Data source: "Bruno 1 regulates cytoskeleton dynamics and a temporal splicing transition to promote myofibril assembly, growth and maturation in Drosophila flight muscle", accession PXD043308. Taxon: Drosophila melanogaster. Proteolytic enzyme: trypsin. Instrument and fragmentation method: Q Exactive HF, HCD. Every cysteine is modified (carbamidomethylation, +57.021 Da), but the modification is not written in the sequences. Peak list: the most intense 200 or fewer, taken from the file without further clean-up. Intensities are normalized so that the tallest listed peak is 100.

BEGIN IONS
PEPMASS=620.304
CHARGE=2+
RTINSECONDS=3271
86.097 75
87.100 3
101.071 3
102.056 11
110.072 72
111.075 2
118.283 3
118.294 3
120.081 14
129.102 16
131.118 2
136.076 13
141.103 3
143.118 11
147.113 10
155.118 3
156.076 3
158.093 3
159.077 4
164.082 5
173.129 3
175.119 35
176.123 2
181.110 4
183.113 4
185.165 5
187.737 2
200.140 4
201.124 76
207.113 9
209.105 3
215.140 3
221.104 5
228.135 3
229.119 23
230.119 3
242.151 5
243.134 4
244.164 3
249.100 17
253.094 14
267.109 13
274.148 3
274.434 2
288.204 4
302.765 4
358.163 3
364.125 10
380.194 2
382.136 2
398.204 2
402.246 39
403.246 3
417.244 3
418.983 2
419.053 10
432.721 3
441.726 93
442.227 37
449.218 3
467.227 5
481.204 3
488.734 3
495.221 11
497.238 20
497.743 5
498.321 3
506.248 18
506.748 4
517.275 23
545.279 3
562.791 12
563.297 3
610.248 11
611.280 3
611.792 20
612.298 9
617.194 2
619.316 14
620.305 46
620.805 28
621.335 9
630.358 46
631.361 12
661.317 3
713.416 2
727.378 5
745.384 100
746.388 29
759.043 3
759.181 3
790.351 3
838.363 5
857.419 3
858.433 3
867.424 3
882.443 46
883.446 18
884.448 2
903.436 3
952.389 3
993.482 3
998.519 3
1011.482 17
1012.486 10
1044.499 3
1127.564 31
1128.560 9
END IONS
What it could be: {"N[Deamidated]LEHDLDNLR": 0.99}
Modified residues: deamidation on N1
Chemical formula: C51H82N16O20
Theoretical neutral mass: 1238.5891 Da
Neutral mass: 1238.593 Da
Fragment assignments:
745.384  y6
441.726  y7++
201.124  a2
86.097  Imm-L/I
110.072  Imm-H
882.443  y7
630.358  y5
620.305  prec++
402.246  y3
442.227  y7++ 13C
175.119  y1
746.388  y6 13C
620.805  prec++ 13C
229.119  b2
517.275  y4
497.238  y8-H2O++
611.792  prec-NH3++
883.446  y7 13C
506.248  y8++
1011.482  y8
249.100  internal EH-H2O
253.094  internal HD
267.109  internal EH
631.361  y5 13C
562.791  y9++
102.056  Imm-E
610.248  b5
495.221  b4
364.125  internal EHD-H2O
1012.486  y8 13C
612.298  prec-NH3++ 13C
467.227  a4
497.743  y8-H2O++ 13C
838.363  b7
727.378  y6-H2O
200.140  internal NL-CO
506.748  y8++ 13C
288.204  y2
243.134  internal LE
403.246  y3 13C
158.093  y1-NH3
481.204  internal HDLD
87.100  Imm-L/I 13C
215.140  internal LE-CO
432.721  y7-H2O++
993.482  y8-H2O
228.135  internal NL
358.163  b3
563.297  y9++ 13C
884.448  y7 13C2
382.136  internal EHD
176.123  y1 13C
111.075  Imm-H 13C
380.194  internal LEH